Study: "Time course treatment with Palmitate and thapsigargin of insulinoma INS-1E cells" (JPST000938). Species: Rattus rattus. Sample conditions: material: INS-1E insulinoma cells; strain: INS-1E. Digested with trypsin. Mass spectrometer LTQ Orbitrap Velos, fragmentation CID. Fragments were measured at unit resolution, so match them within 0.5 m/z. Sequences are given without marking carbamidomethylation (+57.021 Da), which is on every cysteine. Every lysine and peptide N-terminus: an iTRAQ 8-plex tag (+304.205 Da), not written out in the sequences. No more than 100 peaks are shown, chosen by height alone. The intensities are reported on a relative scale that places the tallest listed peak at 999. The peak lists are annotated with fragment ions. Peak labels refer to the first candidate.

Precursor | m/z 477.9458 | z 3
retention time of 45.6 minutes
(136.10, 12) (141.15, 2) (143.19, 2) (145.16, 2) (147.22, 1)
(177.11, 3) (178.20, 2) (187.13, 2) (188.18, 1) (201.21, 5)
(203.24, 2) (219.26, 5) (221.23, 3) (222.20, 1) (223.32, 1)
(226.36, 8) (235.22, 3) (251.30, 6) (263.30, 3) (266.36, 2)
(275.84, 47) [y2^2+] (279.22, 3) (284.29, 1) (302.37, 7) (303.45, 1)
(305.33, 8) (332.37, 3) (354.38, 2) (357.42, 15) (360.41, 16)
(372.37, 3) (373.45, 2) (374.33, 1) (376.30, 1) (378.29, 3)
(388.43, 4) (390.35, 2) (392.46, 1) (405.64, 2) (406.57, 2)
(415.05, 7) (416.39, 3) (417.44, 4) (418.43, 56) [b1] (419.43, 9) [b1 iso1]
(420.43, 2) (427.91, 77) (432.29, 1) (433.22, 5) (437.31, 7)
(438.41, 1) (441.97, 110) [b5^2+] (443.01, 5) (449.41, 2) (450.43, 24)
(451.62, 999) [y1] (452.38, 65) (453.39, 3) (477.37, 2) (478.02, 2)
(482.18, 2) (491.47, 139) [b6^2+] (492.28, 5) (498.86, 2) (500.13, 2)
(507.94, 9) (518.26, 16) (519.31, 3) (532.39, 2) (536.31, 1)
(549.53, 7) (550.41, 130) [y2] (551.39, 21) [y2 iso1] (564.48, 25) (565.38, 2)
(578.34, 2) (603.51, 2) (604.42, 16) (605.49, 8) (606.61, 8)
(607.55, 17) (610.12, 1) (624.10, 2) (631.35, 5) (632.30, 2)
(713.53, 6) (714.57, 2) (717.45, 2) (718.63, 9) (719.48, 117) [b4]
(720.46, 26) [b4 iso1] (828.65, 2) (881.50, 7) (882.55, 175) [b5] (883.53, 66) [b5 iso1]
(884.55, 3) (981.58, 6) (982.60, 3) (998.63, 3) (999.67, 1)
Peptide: IGEDYVK
Est. probability: 95%
PTMs: only the fixed ones
Chemical formula: C51[13C]14H106N14[15N]2O19
Calculated monoisotopic mass: 1430.8231 Da
Explained intensity: 78%
Cleavages seen: 4 of 6
Source protein: Glycogen phosphorylase, liver form (Pygl, P09811)
Measured neutral mass: 1430.816 Da
Order taken from the database: G2-D4